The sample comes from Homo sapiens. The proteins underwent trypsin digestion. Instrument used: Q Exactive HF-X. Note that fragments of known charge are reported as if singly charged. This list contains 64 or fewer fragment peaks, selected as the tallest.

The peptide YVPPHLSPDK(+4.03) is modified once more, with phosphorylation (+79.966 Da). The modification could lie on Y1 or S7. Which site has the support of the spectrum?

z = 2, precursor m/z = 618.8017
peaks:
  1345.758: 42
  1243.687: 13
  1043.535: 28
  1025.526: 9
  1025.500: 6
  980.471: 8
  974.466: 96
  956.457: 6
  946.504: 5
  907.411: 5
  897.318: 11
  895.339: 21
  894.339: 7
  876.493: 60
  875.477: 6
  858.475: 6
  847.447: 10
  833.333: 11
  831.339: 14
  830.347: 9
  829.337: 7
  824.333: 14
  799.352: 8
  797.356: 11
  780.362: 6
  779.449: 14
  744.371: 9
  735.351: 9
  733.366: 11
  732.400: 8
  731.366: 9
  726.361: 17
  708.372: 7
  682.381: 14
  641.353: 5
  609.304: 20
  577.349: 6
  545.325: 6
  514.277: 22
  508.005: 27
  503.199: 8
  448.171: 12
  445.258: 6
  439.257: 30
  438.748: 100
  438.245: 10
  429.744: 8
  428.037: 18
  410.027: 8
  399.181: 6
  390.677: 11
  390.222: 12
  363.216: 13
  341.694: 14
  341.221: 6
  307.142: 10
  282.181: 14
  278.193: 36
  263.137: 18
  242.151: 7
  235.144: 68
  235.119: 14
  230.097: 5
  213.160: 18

YVPPHLS(+79.97)PDK(+4.03), modified at S7. b2 at 263.137, y6^2 at 390.677 and y8 at 974.466: consistent with S7, not with Y1.

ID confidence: confident
Matched peaks: 235.119 internal PH, 235.144 a2, 263.137 b2, 341.694 y6-H3PO4^2, 363.216 y3, 390.222 y7-H3PO4^2, 390.677 y6^2, 438.748 y8-H3PO4^2, 445.258 internal PPHL, 545.325 y5-H3PO4, 682.381 y6-H3PO4, 779.449 y7-H3PO4, 780.362 y6, 876.493 y8-H3PO4, 956.457 y8-H2O, 974.466 y8